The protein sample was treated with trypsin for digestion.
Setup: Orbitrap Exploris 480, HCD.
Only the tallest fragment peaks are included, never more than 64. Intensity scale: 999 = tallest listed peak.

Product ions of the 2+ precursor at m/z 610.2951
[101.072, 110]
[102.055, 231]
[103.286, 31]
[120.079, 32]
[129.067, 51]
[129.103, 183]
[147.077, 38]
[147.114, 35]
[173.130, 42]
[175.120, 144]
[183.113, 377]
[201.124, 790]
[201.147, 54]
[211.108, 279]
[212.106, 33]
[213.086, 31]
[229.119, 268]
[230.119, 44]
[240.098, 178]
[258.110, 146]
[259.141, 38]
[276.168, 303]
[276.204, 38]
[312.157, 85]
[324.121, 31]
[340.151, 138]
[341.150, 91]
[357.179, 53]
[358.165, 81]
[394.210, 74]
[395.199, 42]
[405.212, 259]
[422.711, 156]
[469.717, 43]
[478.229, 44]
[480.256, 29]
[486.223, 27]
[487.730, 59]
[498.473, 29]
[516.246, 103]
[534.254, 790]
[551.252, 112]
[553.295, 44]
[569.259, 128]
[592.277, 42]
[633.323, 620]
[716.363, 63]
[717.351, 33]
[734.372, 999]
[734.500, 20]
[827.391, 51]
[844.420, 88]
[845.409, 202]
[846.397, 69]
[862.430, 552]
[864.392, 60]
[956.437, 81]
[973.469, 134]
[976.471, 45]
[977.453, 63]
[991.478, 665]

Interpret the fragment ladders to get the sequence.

Converting the precursor at m/z 610.2951 (2+) to neutral mass gives 1218.576 Da.

y ladder, read from the C-terminal end, beginning with water plus a proton (19.018):
y1 175.120: +156.102 = R
y2 276.168: +101.048 = T
y3 405.212: +129.044 = E
y4 534.254: +129.042 = E
y5 633.323: +99.069 = V
y6 734.372: +101.049 = T
y7 862.430: +128.058 = Q
y8 991.478: +129.048 = E
Mass difference, last y ion to MH+: 228.10 = possibly D + L/I, or E + V, or M + P, or N + N

b-ion ladder, read starting at the N-terminus, from a single proton (1.007):
b2 229.119: +228.112 = possibly D + L/I, or E + V, or M + P
b3 358.165: +129.046 = E
b4 486.223: +128.058 = Q

From these steps alone: (228.112 Da)EQTVEETR.

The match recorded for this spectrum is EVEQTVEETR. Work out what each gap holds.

- EV: calculated 228.111, observed 228.112
The peptide's calculated mass is 1218.573 Da.

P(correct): 99%
Ions assigned: 734.372 [y6], 201.124 [a2], 534.254 [y4], 991.478 [y8], 633.323 [y5], 862.430 [y7], 276.168 [y2], 211.108 [b2-H2O], 229.119 [b2], 405.212 [y3], 102.055 [a1], 845.409 [y7-NH3], 240.098 [int(EQ-H2O)], 422.711 [y7-H2O^2], 258.110 [int(EQ)], 175.120 [y1], 340.151 [b3-H2O], 973.469 [y8-H2O], 569.259 [b5-H2O], 101.072 [imm Q], 516.246 [y4-H2O], 844.420 [y7-H2O], 358.165 [b3], 716.363 [y6-H2O], 487.730 [y8-NH3^2], 357.179 [int(VEQ)], 259.141 [y2-NH3], 717.351 [y6-NH3], 486.223 [b4]